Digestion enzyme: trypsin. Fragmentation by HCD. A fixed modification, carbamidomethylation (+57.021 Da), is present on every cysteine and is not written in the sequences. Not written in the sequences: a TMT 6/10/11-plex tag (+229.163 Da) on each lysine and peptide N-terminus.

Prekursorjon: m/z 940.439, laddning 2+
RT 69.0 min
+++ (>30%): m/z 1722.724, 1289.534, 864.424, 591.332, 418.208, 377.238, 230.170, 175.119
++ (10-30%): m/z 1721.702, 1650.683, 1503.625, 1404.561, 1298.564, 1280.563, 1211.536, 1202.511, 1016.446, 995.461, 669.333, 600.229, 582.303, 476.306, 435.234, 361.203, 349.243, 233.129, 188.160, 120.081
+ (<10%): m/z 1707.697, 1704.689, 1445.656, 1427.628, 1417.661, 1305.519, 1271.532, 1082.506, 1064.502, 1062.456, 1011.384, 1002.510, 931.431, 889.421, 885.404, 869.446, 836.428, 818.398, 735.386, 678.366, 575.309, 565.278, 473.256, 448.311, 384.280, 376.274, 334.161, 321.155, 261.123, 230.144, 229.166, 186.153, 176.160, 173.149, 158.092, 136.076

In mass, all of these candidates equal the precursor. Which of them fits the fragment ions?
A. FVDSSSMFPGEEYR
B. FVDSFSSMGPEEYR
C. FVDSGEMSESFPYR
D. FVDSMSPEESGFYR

It is C, FVDSGEMSESFPYR. Count the b and y ions that match: 9 for A, 9 for B, 21 for C and 9 for D.

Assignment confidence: 99%
Explained peaks:
- imm(F), 120.081
- imm(Y), 136.076
- y1-NH3, 158.092
- y1, 175.119
- whole tag, 230.170
- internal PY-CO, 233.129
- internal PY, 261.123
- y2-NH3, 321.155
- a1, 349.243
- b1, 377.238
- y3-NH3, 418.208
- y3, 435.234
- a2, 448.311
- b2, 476.306
- y4-NH3, 565.278
- y4, 582.303
- b3, 591.332
- y5, 669.333
- b4, 678.366
- b5, 735.386
- a6, 836.428
- b6, 864.424
- y7, 885.404
- p-H2O^2, 931.431
- b7, 995.461
- y8, 1016.446
- b8-H2O, 1064.502
- b8, 1082.506
- y10, 1202.511
- b9, 1211.536
- y11-H2O, 1271.532
- b10-H2O, 1280.563
- y11, 1289.534
- b10, 1298.564
- y12, 1404.561
- b11-H2O, 1427.628
- b11, 1445.656
- y13, 1503.625